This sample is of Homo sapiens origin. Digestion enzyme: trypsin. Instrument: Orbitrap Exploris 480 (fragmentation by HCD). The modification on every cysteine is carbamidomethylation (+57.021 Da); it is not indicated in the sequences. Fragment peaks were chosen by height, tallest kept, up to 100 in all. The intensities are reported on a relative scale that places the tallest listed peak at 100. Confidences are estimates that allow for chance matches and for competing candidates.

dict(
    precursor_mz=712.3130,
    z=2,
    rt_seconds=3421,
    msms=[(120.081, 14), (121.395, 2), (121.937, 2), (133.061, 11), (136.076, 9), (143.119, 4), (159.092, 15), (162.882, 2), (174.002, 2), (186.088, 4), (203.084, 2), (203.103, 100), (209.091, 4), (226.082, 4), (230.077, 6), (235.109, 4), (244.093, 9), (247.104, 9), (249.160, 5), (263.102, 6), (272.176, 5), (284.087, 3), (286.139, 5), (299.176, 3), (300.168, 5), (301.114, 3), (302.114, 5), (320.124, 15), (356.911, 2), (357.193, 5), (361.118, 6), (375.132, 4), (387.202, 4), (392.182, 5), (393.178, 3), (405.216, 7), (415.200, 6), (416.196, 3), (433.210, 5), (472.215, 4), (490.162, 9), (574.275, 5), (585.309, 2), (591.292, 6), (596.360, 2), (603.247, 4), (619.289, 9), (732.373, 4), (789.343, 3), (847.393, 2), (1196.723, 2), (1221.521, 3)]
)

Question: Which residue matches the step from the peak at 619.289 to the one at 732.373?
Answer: The difference is 113.084, which corresponds to leucine or isoleucine (L/I), residue mass 113.084.

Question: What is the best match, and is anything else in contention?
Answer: FDGLWIDMNEPS
Assignment confidence: firm, 99%

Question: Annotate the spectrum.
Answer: 203.103 y2, 263.102 b2, 320.124 b3, 433.210 b4, 619.289 b5, 732.373 b6, 847.393 b7, 1221.521 b10, 302.114 b3-H2O, 415.200 b4-H2O, 235.109 a2, 405.216 a4, 591.292 a5, 226.082 internal NE-H2O, 244.093 internal NE, 272.176 internal LW-CO, 286.139 internal DGL, 300.168 internal LW, 357.193 internal GLW, 361.118 internal DMN, 375.132 internal MNE, 490.162 internal DMNE, 120.081 Imm-F, 159.092 Imm-W

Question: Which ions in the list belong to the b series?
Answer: b2, b3, b4, b5, b6, b7 and b10.

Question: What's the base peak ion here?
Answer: The ion at m/z 203.103 is y2, corresponding to the last 2 residues (PS), charge 1+.

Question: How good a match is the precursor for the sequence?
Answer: A theoretical m/z of 712.3136 puts the error at -0.8 ppm.

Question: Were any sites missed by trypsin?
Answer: None.